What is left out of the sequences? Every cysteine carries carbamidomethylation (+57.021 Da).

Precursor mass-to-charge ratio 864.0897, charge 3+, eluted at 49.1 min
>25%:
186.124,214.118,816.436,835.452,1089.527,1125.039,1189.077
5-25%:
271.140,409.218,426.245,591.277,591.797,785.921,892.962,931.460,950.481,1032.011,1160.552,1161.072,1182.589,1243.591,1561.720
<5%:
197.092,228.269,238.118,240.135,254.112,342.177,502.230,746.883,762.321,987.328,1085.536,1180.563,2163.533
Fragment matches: [(426.245, "y4"), (816.436, "y8"), (931.460, "y9 +D"), (785.921, "y15^2+"), (835.452, "y16^2+ +V"), (892.962, "y17^2+ +D"), (950.481, "y18^2+ +D"), (1032.011, "y19^2+ +Y"), (1089.527, "y20^2+ +D"), (1125.039, "y21^2+ +A"), (1160.552, "y22^2+ +A"), (1189.077, "y23^2+ +G"), (214.118, "b2 +NV"), (271.140, "b3 +G"), (342.177, "b4 +A"), (409.218, "y4-NH3"), (1180.563, "y23-NH3^2+"), (197.092, "b2-NH3"), (254.112, "b3-NH3"), (186.124, "a2")]
Proposed sequence: NVGAADYDDVGLREAIDAGYVPGPR
Confidence: near certain
Other possibilities: none found
Explained intensity: 83%
Bond coverage: 12 of 24
Source protein: L-lysine/L-arginine carboxypeptidase (CCNA_02754, A0A0H3CAM5)
Position in protein: 136-160
Protein's organism: Caulobacter vibrioides
Order taken from the database: N1-V2, G11-I16, A18-V21, P22-R25

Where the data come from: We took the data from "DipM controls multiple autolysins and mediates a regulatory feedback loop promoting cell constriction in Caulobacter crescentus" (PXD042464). Derived from Caulobacter vibrioides. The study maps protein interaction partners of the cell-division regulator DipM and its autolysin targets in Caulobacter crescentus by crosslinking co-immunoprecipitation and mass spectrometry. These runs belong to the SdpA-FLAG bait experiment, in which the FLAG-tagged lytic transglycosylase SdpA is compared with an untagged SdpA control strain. Sample conditions: strain: NA1000 derivative; material: cells; extract: anti-FLAG co-immunoprecipitation after formaldehyde crosslinking. Enzymatic digestion was performed using trypsin. Tandem mass spectra were obtained on Q Exactive Plus by means of HCD fragmentation.